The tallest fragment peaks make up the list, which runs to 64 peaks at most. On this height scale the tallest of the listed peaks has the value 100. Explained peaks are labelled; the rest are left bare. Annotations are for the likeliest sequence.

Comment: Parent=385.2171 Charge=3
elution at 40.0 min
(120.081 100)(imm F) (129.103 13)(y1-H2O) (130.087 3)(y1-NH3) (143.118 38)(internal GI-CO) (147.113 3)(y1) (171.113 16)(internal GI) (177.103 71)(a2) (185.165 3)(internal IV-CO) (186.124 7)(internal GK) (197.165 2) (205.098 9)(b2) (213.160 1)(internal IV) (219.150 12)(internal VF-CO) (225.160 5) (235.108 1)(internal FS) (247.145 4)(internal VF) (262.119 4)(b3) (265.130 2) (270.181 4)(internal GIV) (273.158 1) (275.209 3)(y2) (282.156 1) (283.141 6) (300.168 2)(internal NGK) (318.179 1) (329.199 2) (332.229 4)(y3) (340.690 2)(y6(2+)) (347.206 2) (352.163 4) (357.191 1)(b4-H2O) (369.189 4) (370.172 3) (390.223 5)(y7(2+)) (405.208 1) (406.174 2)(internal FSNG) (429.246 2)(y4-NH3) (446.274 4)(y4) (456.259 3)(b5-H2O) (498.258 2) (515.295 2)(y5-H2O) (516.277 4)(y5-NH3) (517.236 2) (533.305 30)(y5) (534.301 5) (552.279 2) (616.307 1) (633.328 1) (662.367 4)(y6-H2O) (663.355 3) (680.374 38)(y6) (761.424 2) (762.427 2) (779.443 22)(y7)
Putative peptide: GFGIVFSNGKK (prob. 0.99)
Elemental formula: C54H84N14O14; Calculated monoisotopic mass: 1152.6291 Da; Bonds covered: 9 of 10; Protein: Cytochrome P450 2C9 (CYP2C9, P11712); Neutral mass: 1152.629 Da

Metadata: Species sampled: Homo sapiens. Proteins were cut into peptides with trypsin. The fragmentation method was HCD.